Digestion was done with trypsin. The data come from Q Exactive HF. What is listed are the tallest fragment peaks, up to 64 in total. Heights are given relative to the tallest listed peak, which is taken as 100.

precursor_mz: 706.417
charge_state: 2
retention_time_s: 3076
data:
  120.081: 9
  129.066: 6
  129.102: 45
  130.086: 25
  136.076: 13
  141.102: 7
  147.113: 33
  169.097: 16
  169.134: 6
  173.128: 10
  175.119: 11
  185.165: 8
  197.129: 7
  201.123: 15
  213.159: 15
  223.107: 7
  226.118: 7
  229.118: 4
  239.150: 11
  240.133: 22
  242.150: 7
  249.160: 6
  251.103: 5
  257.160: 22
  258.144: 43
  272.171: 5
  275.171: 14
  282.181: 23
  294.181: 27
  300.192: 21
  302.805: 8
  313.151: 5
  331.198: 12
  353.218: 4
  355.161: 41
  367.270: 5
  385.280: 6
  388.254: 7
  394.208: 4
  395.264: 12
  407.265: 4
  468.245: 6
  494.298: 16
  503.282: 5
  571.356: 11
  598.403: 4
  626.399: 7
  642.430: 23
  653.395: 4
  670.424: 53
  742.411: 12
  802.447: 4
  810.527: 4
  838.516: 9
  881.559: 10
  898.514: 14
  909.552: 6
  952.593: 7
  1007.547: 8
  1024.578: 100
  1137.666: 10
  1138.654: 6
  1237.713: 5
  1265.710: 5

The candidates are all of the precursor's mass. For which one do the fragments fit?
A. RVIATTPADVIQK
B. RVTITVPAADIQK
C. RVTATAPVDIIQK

Choice B (RVTITVPAADIQK).

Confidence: 0.99
Identified fragments:
- y1-H2O, 129.102
- y1-NH3, 130.086
- internal PA-CO, 141.102
- y1, 147.113
- internal PA, 169.097
- internal VP-CO, 169.134
- internal VT-CO, 173.128
- internal VP, 197.129
- internal VT, 201.123
- internal DI, 229.118
- b2-NH3, 239.150
- internal PAA, 240.133
- internal IQ, 242.150
- y2-H2O, 257.160
- y2-NH3, 258.144
- y2, 275.171
- internal PAAD, 355.161
- y3, 388.254
- internal PAADI, 468.245
- y4, 503.282
- b5, 571.356
- a6, 642.430
- b6-NH3, 653.395
- b6, 670.424
- y7, 742.411
- b8, 838.516
- a9, 881.559
- b9, 909.552
- b10-NH3, 1007.547
- b10, 1024.578
- b11, 1137.666
- y11-H2O, 1138.654
- y12-H2O, 1237.713
- b12, 1265.710